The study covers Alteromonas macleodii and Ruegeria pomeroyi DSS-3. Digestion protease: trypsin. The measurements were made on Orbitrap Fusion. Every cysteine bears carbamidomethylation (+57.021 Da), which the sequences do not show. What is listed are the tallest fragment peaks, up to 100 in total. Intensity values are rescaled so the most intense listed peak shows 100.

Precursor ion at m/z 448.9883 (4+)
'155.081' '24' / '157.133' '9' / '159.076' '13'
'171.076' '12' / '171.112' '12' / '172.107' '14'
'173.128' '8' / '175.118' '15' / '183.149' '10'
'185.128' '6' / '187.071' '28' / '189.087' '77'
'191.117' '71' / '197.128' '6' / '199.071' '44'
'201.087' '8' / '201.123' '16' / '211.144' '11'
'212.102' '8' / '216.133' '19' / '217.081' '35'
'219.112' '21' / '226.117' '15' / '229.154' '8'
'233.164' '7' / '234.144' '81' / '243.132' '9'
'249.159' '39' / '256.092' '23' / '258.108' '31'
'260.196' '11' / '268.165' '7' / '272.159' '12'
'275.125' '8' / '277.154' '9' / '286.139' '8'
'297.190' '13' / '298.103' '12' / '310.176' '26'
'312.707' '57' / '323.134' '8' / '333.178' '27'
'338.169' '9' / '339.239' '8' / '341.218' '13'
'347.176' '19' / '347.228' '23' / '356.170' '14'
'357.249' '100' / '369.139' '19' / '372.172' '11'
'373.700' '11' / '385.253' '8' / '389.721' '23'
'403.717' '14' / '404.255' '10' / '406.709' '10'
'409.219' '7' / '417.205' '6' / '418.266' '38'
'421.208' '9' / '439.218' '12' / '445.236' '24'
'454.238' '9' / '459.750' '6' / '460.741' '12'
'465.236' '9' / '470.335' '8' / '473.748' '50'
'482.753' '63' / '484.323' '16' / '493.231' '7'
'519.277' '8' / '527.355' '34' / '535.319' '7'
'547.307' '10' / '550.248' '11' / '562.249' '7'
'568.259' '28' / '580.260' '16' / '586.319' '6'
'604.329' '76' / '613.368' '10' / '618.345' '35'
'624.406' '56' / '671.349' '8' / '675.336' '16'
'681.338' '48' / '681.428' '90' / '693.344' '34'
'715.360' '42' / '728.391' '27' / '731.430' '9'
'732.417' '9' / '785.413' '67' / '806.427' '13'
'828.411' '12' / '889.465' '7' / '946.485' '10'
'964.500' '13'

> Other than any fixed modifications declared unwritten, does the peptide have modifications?
No modifications to list.

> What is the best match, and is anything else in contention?
FAHHSLLTGPQGEALSK - 99%

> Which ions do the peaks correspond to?
234.144,y2
604.329,y6
191.117,a2
482.753,b9^2
473.748,b9-H2O^2
715.360,y7-NH3
418.266,y4
693.344,b6
258.108,int(GEA)
445.236,b8-H2O^2
347.228,y3
219.112,b2
216.133,y2-H2O
347.176,b6^2
675.336,b6-H2O
580.260,b5
201.123,y4-NH3^2
403.717,b7^2
356.170,b3
964.500,b9
806.427,b7
272.159,int(LTG)
946.485,b9-H2O
547.307,y5
406.709,y8-NH3^2
454.238,b8^2
465.236,a4
338.169,b6-H2O^2
889.465,b8-H2O
493.231,b4
562.249,b5-H2O
586.319,y6-H2O

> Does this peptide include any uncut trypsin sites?
Missed cleavages: none.

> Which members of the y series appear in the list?
y2, y3, y4, y5 and y6.

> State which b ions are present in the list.
b2, b3, b4, b5, b6, b7, b8 and b9.